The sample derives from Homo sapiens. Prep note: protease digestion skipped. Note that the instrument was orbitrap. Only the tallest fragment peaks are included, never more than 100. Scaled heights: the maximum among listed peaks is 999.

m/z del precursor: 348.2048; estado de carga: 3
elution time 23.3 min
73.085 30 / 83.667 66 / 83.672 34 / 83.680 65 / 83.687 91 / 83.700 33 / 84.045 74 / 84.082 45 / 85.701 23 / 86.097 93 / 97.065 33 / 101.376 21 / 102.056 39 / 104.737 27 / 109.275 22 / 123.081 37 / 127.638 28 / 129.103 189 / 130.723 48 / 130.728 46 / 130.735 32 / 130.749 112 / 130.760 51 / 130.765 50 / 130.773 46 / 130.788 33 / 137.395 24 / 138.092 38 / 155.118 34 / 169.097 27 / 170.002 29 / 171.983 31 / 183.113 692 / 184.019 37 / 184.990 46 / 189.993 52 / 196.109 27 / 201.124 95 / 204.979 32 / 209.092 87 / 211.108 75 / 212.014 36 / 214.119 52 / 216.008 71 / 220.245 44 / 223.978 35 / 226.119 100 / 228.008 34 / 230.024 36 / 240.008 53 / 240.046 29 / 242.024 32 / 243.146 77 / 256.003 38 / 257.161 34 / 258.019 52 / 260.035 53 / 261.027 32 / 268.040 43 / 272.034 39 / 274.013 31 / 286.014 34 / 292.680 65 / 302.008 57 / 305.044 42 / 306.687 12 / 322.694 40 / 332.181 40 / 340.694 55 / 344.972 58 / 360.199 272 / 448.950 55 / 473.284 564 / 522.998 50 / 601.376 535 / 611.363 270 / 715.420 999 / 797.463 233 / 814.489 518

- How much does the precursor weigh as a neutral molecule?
  Computed: 1041.593 Da. Method: (m/z − 1.00728) × 3.

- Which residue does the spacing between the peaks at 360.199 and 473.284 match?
  The spacing comes out at 113.085. That corresponds to leucine or isoleucine (L/I), residue mass 113.084.

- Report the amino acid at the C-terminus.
  Alanine, written A.

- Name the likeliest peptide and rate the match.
  EVVNKINRA (prob. 99%)

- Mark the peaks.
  [(84.045, "imm. E-H2O"), (84.082, "imm. K-NH3"), (86.097, "imm. L/I"), (102.056, "a1"), (201.124, "a2"), (211.108, "b2-H2O"), (214.119, "internal VN"), (243.146, "internal NK"), (292.680, "y5-NH3(2+)"), (360.199, "y3"), (473.284, "y4"), (601.376, "y5"), (715.420, "y6"), (814.489, "y7")]

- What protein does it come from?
  Unconventional myosin-Ib (MYO1B, O43795), residues 991 to 999.

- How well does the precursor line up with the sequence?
  The calculated m/z comes out at 348.2050, for an error of -0.5 ppm.

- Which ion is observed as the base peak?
  You are looking at y6 at m/z 715.420, which corresponds to the last 6 residues (NKINRA), charge 1+.